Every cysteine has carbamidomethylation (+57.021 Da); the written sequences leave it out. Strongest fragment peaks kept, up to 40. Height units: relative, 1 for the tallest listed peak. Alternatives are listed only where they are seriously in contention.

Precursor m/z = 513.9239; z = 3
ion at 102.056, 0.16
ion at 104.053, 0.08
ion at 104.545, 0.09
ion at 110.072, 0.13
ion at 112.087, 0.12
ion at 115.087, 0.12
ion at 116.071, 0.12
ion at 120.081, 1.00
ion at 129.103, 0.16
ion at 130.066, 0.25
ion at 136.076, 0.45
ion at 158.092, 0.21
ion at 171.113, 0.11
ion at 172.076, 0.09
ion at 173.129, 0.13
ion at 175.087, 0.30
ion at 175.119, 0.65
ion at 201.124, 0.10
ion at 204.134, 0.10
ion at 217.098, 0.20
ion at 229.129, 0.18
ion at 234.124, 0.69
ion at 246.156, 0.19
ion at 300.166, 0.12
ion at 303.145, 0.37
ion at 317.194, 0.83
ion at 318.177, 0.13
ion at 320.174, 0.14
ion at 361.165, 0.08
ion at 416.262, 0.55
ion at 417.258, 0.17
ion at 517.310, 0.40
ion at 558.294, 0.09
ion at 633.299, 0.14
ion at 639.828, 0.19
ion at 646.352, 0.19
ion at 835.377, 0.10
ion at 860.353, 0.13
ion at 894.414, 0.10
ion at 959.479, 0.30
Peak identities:
175.119 → y1 +R
246.156 → y2 +A
317.194 → y3 +A
416.262 → y4 +V
517.310 → y5 +T
646.352 → y6 +E
959.479 → y9 +PTD
558.294 → y10 2+ +R
639.828 → y11 2+ +Y
894.414 → b7
158.092 → y1-NH3
229.129 → y2-NH3
300.166 → y3-NH3
234.124 → a2
171.113 → internal VA
173.129 → internal TV-CO
201.124 → internal TV
320.174 → internal YR
102.056 → imm. E
112.087 → imm. R-NH3
120.081 → imm. F
136.076 → imm. Y
Candidate: NFYRPTDETVAAR
Confidence: 99%
Alternative assignments: none found
Molecular formula: C67H102N20O22
Mass error: +1.4 ppm
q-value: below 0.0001
Taxon: Bordetella bronchiseptica
Precursor neutral mass: 1538.750 Da

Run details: Organism: Bordetella bronchiseptica. Recorded for this sample: material: cells; medium: Stainer-Scholte medium. Protein digestion was performed with trypsin. Spectra from Q Exactive.